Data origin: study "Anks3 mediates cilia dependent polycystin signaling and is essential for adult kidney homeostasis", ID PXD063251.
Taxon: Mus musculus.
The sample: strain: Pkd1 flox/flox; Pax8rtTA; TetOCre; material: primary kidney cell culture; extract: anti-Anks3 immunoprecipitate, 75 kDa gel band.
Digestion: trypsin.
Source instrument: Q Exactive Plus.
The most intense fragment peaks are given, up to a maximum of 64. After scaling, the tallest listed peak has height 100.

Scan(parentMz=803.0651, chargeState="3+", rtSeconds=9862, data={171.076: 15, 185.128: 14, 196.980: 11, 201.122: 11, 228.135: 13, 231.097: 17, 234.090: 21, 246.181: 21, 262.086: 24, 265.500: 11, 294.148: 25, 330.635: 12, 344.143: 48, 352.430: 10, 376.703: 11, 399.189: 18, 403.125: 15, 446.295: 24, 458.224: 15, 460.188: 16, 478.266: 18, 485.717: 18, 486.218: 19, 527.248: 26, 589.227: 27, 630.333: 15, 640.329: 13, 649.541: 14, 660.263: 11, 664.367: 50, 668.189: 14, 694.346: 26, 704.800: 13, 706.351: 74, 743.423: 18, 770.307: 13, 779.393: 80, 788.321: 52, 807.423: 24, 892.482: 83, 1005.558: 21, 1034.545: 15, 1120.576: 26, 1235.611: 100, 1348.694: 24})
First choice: C(cam)TPTEAQLSAIDDLIDSMSLVK [very strong, 99%]
Molecular formula: C101H171N25O38S2; Calculated monoisotopic mass: 2406.1658 Da; Share of listed intensity explained: 63%; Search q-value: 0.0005; Species: Mus musculus; Residues whose order the peaks leave open: C1-T2, P3-T4, L8-A10, S17-M18, S19-L20, V21-K22
Fragment annotation: y11 at 1235.611, y8 at 892.482, y7 at 779.393, b7 at 788.321, y6 at 664.367, IDD internal at 344.143, b5 at 589.227, PTEAQ internal at 527.248, y10 at 1120.576, b2 at 262.086, y4 at 446.295, y12 at 1348.694, a2 at 234.090, y2 at 246.181, y9 at 1005.558, PTEA internal at 399.189, TE internal at 231.097, b4 at 460.188, b7-18 at 770.307, PTEAQL internal at 640.329, b6 at 660.263, LS internal at 201.122
Likely co-fragmented peptide: IANSSLGTATIITENLISEALM(ox)K [z=3] - b2 at 185.128, y2 at 294.148, y4 at 478.266, y6 at 694.346, y7 at 807.423, y9 at 1034.545